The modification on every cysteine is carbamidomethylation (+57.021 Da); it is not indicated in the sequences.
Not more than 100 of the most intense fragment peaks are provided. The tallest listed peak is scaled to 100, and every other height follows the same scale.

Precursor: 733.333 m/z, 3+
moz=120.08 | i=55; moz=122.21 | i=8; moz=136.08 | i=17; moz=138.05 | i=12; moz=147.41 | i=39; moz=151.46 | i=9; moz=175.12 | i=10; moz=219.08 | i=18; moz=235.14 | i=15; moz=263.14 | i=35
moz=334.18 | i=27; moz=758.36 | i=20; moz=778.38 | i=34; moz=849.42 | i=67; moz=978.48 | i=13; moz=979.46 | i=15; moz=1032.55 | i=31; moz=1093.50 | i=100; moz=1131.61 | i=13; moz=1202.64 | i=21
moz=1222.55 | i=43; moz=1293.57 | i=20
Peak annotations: imm F (120.08); y1 (175.12); b2 (219.08); b8 (758.36); y6 (778.38); y7 (849.42); y8 (978.48); y9 (1093.50); y10 (1222.55); y11 (1293.57)
Proposed sequence: AM(ox)LSGPGQFAEN(deam)EANEVNFR
How sure: 80%
Not ruled out: AMLSGP(ox)GQFAEN(deam)EANEVNFR - 5%

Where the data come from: Organisms in this study: Spodoptera frugiperda and Trichoplusia ni. The sample: strain: High Five; material: cells; extract: tryptic peptides, high pH reversed-phase prefractionated; method: MaxQuant Andromeda peak list, HCD FTMS. Peptides were produced with trypsin as the protease. Peaks come from MaxQuant's processed lists, in which most multiply charged fragments are given as 1+.